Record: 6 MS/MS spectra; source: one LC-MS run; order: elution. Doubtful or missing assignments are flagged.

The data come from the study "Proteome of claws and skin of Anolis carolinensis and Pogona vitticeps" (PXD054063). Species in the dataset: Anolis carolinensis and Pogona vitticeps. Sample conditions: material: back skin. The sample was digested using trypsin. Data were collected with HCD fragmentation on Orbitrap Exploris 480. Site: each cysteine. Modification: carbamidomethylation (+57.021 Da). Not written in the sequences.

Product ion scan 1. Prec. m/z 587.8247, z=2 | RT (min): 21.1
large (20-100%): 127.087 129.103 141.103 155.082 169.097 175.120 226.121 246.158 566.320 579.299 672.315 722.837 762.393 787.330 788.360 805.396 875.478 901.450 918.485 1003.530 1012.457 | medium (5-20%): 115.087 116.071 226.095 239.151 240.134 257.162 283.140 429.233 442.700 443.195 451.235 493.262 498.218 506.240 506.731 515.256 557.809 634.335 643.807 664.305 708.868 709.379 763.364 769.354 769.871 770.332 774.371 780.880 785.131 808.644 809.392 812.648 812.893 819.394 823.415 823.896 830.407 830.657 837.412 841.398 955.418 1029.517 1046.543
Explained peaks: 175.120 = y1 +R, 246.158 = y2 +A, 506.240 = y4 +ME, 805.396 = y6 +QK[Carbamyl], 918.485 = y7 +I, 1046.543 = y8 +Q, 257.162 = b2 +KQ, 901.450 = y7-NH3, 451.235 = y7-NH3 2+, 1029.517 = y8-NH3, 239.151 = b2-H2O, 240.134 = b2-NH3
Interpretation: KQIQK[Carbamyl]MEAR (30%)

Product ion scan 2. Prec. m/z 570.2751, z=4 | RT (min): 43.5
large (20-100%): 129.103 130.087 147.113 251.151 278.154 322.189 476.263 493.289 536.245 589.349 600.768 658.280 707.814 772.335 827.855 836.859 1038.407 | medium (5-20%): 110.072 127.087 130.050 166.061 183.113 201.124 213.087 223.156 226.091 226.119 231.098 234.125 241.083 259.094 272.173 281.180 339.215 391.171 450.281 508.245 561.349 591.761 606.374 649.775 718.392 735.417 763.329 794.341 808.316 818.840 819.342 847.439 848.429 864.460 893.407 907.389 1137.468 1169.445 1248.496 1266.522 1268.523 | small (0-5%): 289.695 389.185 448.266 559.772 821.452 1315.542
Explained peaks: 147.113 = y1 +K, 278.154 = y2 +M, 508.245 = y4 +TE, 536.245 = y8 2+, 600.768 = y9 2+ +E, 1315.542 = y10 +D, 658.280 = y10 2+, 707.814 = y11 2+ +V, 772.335 = y12 2+ +E, 836.859 = y13 2+ +E, 893.407 = y14 2+ +I, 251.151 = b2 +LH, 322.189 = b3 +A, 493.289 = b4 +K[Carbamyl], 606.374 = b5 +I, 735.417 = b6 +E, 864.460 = b7 +E, 129.103 = y1-H2O, 130.087 = y1-NH3, 389.185 = y3-H2O, 591.761 = y9-H2O 2+, 763.329 = y12-H2O 2+, 827.855 = y13-H2O 2+, 476.263 = b4-NH3, 589.349 = b5-NH3, 718.392 = b6-NH3, 847.439 = b7-NH3, 223.156 = a2, 213.087 = TE-H2O internal, 231.098 = TE internal, 241.083 = EE-H2O internal, 259.094 = EE internal, 110.072 = H immonium
Interpretation: LHAK[Carbamyl]IEEVDEERYDTEMK (90%)
Error: +5.7 ppm
Matched intensity: 75%
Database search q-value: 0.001
Species: Pogona vitticeps

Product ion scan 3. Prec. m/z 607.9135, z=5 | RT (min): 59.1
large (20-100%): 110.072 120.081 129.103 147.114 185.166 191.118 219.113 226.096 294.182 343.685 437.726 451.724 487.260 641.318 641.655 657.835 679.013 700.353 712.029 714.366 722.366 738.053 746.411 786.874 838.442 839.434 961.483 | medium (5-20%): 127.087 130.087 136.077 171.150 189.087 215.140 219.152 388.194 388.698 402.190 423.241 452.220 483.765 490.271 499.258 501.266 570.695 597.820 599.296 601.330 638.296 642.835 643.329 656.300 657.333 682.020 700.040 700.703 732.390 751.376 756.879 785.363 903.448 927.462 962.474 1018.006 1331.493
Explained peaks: 147.114 = y1 +K, 294.182 = y2 +F, 838.442 = y8, 483.765 = y9 2+ +K, 642.835 = y12 2+ +GFN, 700.353 = y13 2+ +N[Deamidated], 756.879 = y14 2+ +I, 961.483 = y18 2+, 641.318 = y18 3+, 1018.006 = y19 2+ +I, 679.013 = y19 3+, 712.029 = y20 3+ +V, 189.087 = b2 +TS, 656.300 = b6, 402.190 = b7 2+ +F, 451.724 = b8 2+ +V, 643.329 = b12 2+, 129.103 = y1-H2O, 130.087 = y1-NH3, 638.296 = b6-H2O, 785.363 = b7-H2O, 215.140 = TL internal, 110.072 = H immonium, 120.081 = F immonium, 641.655 = y18 3+ M+1
Interpretation: TSHDSKFVVIGNTHIN[Deamidated]GFNKGGSTLEFK (95%)
Error: +5.4 ppm
Matched intensity: 51%
Species: Pogona vitticeps

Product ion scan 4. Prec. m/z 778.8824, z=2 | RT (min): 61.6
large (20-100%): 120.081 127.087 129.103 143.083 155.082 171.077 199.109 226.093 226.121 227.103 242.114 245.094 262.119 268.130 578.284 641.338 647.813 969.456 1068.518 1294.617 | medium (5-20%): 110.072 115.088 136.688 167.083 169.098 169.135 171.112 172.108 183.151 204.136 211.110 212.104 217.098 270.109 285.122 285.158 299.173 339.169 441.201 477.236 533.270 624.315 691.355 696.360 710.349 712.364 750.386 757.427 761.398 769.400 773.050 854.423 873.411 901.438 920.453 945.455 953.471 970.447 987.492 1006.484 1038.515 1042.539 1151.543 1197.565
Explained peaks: 204.136 = y2 +GK, 477.236 = y5 +GTD, 578.284 = y6 +T, 691.355 = y7 +L, 854.423 = y8 +Y, 969.456 = y9 +D, 1068.518 = y10 +V, 1197.565 = y11 +E, 1294.617 = y12 +P, 647.813 = y12 2+, 262.119 = b2 +FN, 129.103 = y1-H2O, 245.094 = b2-NH3, 441.201 = PEVD internal, 120.081 = F immonium
Interpretation: FNPEVDYLTGTDGK at M+1 (90%)
Matched intensity: 32%
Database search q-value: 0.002
Species: Pogona vitticeps

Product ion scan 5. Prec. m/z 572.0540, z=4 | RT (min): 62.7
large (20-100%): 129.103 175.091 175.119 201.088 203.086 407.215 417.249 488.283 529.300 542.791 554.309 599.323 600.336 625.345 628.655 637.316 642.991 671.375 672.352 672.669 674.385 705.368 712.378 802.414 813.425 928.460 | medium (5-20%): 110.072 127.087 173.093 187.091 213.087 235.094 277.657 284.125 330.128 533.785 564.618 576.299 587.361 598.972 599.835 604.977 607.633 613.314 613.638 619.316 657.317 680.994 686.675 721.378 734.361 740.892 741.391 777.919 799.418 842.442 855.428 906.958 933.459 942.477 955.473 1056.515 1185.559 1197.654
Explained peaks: 175.119 = y1 +R, 488.283 = y4 +Q[Deamidated]LA, 587.361 = y5 +V, 674.385 = y6 +S, 672.669 = y17 3+, 542.791 = b8 2+, 1197.654 = b9 +L, 599.323 = b9 2+, 705.368 = b11 2+ +PD, 740.892 = b12 2+ +A, 642.991 = b16 3+, 1056.515 = y18-NH3 2+, 127.087 = b2-NH3 2+, 533.785 = b8-H2O 2+, 955.473 = b16-NH3 2+, 284.125 = PDA internal, 110.072 = H immonium, 741.391 = b12 2+ M+1
Interpretation: RLIHHYTYLPDAMSVQ[Deamidated]LAR (95%)
Error: +3.6 ppm
Matched intensity: 25%
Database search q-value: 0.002
Species: Anolis carolinensis

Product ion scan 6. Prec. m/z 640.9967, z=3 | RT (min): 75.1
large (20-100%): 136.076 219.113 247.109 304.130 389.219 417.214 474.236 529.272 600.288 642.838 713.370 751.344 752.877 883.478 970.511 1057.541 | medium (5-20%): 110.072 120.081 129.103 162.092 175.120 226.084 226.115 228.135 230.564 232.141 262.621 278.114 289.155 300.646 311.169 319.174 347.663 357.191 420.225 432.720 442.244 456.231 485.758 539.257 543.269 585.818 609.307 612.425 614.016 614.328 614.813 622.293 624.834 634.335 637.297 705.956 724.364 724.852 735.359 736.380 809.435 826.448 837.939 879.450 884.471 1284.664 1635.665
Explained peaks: 175.120 = y1 +R, 232.141 = y2 +G, 319.174 = y3 +S, 456.231 = y4 +H, 543.269 = y5 +S, 600.288 = y6 +G, 300.646 = y6 2+, 713.370 = y7 +L, 357.191 = y7 2+, 826.448 = y8 +L, 883.478 = y9 +G, 442.244 = y9 2+, 970.511 = y10 +S, 485.758 = y10 2+, 1057.541 = y11 +S, 529.272 = y11 2+, 585.818 = y12 2+ +L, 614.328 = y13 2+ +G, 1284.664 = y14 +G, 642.838 = y14 2+, 724.364 = y15 2+ +Y, 752.877 = y16 2+ +G, 809.435 = y17 2+ +L, 837.939 = y18 2+ +G, 247.109 = b2 +[Delta:H(2)C(2)]-YG, 304.130 = b3 +G, 417.214 = b4 +L, 474.236 = b5 +G, 637.297 = b6 +Y, 751.344 = b8 +GG, 634.335 = y14-NH3 2+, 162.092 = a1, 219.113 = a2, 389.219 = a4, 609.307 = a6, 228.135 = GGL internal, 278.114 = GYG internal, 110.072 = H immonium, 136.076 = Y immonium
Interpretation: [Delta:H(2)C(2)]-YGGLGYGGLSSGLLGSHSGR (90%)
Error: +10.0 ppm
Matched intensity: 81%
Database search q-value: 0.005
Species: Pogona vitticeps